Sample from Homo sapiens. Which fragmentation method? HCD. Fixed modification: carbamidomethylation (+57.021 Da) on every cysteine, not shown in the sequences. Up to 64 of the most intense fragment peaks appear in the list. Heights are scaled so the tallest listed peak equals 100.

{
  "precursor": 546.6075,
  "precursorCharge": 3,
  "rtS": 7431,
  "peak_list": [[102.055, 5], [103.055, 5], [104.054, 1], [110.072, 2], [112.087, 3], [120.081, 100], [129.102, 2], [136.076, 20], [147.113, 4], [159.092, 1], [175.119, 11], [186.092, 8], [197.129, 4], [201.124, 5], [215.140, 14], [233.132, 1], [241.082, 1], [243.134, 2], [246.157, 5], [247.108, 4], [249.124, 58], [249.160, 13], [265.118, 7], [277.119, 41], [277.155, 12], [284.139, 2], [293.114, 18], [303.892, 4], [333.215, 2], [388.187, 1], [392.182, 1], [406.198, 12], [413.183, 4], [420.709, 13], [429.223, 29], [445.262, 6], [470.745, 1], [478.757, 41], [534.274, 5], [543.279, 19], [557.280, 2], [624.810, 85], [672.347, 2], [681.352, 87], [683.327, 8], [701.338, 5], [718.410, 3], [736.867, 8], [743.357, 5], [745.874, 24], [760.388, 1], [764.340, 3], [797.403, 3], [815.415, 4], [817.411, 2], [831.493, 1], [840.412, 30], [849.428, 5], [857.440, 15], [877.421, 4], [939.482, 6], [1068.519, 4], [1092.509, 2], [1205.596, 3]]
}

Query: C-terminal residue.
R = arginine.

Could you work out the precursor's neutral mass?
1636.801 Da. Working: subtract the proton mass 1.00728 from the m/z, then multiply by 3.

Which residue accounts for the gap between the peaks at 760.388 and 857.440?
The spacing comes out at 97.052. That corresponds to proline (P), residue mass 97.053.

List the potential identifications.
FEIYEVPWENRR, probability 0.99

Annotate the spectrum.
F immonium at 120.08 | y10++ at 681.35 | y9++ at 624.81 | a2 at 249.12 | y7++ at 478.76 | b2 at 277.12 | y6-NH3 at 840.41 | y6++ at 429.22 | y11++ at 745.87 | Y immonium at 136.08 | y8++ at 543.28 | internal YE at 293.11 | y6 at 857.44 | internal EI-CO at 215.14 | internal IY-CO at 249.16 | y6-NH3++ at 420.71 | internal IY at 277.16 | internal EIY at 406.20 | y1 at 175.12 | y11-H2O++ at 736.87 | internal PWENR at 683.33 | internal YE-CO at 265.12 | y3 at 445.26 | y7-NH3 at 939.48 | E immonium at 102.06 | y8-H2O++ at 534.27 | y5-NH3 at 743.36 | internal PWE at 413.18 | internal VP at 197.13 | y8-NH3 at 1068.52 | R-NH3 immonium at 112.09 | internal EI at 243.13 | y10-H2O++ at 672.35 | internal PW at 284.14 | y4-NH3 at 557.28 | internal YEV at 392.18 | internal EIY-H2O at 388.19 | y5 at 760.39 | W immonium at 159.09

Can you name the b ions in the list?
b2.

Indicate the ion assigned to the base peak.
The identity of the m/z 120.081 peak is F immonium: the immonium ion of phenylalanine.